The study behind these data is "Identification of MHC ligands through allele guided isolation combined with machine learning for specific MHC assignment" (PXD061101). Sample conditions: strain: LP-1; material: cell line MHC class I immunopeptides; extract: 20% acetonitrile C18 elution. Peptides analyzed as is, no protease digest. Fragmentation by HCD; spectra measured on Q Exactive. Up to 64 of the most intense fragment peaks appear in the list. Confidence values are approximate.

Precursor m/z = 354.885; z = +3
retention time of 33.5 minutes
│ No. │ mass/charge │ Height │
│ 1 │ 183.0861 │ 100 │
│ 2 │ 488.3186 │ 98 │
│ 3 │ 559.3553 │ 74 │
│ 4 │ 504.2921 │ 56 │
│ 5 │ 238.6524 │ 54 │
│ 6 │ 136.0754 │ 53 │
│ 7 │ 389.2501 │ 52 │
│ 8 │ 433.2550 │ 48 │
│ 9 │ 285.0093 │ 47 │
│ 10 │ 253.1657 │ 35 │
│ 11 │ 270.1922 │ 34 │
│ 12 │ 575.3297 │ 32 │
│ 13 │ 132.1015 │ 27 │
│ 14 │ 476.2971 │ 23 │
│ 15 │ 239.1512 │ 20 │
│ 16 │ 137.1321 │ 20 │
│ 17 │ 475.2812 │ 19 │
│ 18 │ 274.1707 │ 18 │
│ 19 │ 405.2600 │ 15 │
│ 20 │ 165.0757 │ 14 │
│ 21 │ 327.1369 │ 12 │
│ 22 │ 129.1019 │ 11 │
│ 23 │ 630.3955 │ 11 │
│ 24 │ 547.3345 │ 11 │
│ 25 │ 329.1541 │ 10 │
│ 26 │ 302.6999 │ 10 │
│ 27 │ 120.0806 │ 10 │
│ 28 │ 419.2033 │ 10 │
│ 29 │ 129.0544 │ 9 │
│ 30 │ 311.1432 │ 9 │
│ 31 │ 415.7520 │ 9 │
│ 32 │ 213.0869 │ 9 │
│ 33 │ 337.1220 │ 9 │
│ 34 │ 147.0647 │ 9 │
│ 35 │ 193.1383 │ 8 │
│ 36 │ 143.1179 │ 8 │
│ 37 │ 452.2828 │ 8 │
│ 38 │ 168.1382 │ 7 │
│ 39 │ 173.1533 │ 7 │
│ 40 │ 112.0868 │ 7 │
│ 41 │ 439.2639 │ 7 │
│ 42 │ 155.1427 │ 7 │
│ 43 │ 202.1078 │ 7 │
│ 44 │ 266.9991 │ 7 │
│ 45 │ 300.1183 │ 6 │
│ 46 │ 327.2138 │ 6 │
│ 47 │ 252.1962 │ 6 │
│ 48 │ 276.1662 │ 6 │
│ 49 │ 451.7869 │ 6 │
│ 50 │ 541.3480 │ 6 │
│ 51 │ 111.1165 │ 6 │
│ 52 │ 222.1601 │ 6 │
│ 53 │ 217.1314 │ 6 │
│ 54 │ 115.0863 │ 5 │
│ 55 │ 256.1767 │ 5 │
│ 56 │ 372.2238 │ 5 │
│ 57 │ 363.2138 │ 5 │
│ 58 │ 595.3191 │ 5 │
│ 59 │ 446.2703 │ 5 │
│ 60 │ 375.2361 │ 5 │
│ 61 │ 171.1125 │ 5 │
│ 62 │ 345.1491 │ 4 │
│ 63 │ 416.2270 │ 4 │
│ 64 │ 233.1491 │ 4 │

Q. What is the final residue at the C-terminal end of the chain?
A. Leucine or isoleucine [L/I].

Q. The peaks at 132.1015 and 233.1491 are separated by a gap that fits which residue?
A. The step is 101.0476; threonine (T) has residue mass 101.0477 and matches it.

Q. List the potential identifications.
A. LRYAAVRTL
Certainty: 99%
Other possibilities: n/a

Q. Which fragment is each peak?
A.
112.09,imm. R-NH3
132.10,y1
136.08,imm. Y
143.12,int(AV-CO)
171.11,int(AV)
217.13,b3^2
233.15,y2
253.17,b2-NH3
256.18,int(VR)
270.19,b2
327.21,int(AVR)
372.22,y3-NH3
389.25,y3
405.26,a3
415.75,b7^2
416.23,b3-NH3
433.26,b3
475.28,y8^2
476.30,a4
488.32,y4
504.29,b4
541.35,y5-H2O
547.33,a5
559.36,y5
575.33,b5
630.40,y6

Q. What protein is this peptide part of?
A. Coatomer subunit gamma-2 (COPG2, Q9UBF2), residues 303 to 311 (other genes whose proteins hold it: 1).

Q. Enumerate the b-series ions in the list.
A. b2, b3, b4, b5 and b7.

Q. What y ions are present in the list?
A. y1, y2, y3, y4, y5, y6 and y8.

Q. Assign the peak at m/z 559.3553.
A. m/z 559.3553: y5, the last 5 residues (AVRTL), charge 1+.